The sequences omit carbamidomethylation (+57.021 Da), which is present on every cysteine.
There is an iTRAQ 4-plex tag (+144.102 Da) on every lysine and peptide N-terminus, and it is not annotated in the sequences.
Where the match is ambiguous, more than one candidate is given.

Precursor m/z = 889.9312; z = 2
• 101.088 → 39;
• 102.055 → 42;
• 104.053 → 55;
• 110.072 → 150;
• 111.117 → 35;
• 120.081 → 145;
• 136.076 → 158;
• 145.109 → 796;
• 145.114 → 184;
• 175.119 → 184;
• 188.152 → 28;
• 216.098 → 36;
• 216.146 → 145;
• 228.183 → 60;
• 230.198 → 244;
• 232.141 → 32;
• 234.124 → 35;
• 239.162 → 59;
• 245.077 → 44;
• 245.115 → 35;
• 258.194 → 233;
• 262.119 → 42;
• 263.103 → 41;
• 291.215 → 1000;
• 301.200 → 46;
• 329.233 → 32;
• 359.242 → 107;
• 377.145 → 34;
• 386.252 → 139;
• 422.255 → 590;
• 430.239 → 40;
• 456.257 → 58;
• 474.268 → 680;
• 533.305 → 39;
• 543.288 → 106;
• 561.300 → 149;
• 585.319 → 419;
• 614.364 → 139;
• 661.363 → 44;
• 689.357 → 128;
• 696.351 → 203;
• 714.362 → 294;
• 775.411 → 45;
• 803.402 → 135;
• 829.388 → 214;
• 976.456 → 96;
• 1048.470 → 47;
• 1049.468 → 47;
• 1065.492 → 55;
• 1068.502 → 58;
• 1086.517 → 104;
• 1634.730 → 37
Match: LTDSQNFDEYMK
Probability: 99%
Could also be: none close
Elemental formula: C72[13C]6H119N17[15N]2O26S
Calculated mass: 1777.8436 Da
Share of listed intensity explained: 80%
Bonds covered: 11 of 11
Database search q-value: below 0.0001
Protein: Fatty acid-binding protein, brain (Fabp7, P51880)
Protein positions: 11-22
Taxon: Mus musculus
Observed mass: 1777.848 Da
Labelled peaks: 291.215 y1, 145.109 whole tag, 474.268 b3, 422.255 y2, 585.319 y3, 714.362 y4, 230.198 a1, 258.194 b1, 829.388 y5, 696.351 y4-H2O, 136.076 Imm-Y, 561.300 b4, 120.081 Imm-F, 803.402 b6, 689.357 b5, 359.242 b2, 543.288 b4-H2O, 976.456 y6, 456.257 b3-H2O, 104.053 Imm-M, 1065.492 b8, 1049.468 b8-NH3 iso1, 1048.470 b8-NH3, 775.411 a6, 661.363 a5, 245.077 internal-DE, 102.055 Imm-E, 262.119 internal-NF, 263.103 internal-FD, 533.305 a4, 216.098 internal-SQ, 234.124 internal-NF-CO, 377.145 internal-NFD

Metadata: The sample originates from Mus musculus. Conditions of this sample: material: primary astrocytes; extract: singly phosphorylated peptides; fraction: 2. Digestion of the proteins employed trypsin. Tandem mass spectra were obtained on Q Exactive.